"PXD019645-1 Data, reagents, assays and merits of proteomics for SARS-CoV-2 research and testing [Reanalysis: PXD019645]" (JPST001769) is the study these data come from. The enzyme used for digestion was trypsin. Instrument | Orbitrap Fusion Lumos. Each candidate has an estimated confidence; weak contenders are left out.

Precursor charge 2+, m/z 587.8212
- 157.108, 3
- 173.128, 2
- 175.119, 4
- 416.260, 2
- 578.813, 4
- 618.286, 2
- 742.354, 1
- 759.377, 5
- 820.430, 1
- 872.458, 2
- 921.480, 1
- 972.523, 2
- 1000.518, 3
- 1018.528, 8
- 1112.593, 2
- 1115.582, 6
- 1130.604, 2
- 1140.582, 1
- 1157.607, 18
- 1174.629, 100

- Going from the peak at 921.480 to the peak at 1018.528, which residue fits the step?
  The spacing of 97.048 matches proline (P), whose residue mass is 97.053.

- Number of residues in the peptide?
  Residue count: 9.

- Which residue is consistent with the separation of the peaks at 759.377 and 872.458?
  Gap 113.081: leucine or isoleucine (L/I), residue mass 113.084.

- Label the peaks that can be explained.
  {"157.108": "y1-H2O", "175.119": "y1", "416.260": "y3", "578.813": "parent-H2O++", "742.354": "b6-NH3", "759.377": "b6", "820.430": "y6", "872.458": "b7", "921.480": "y7", "972.523": "a8", "1000.518": "b8", "1018.528": "y8", "1174.629": "parent"}

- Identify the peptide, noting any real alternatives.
  RPTFQELQR, confident

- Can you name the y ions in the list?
  y1, y3, y6, y7 and y8.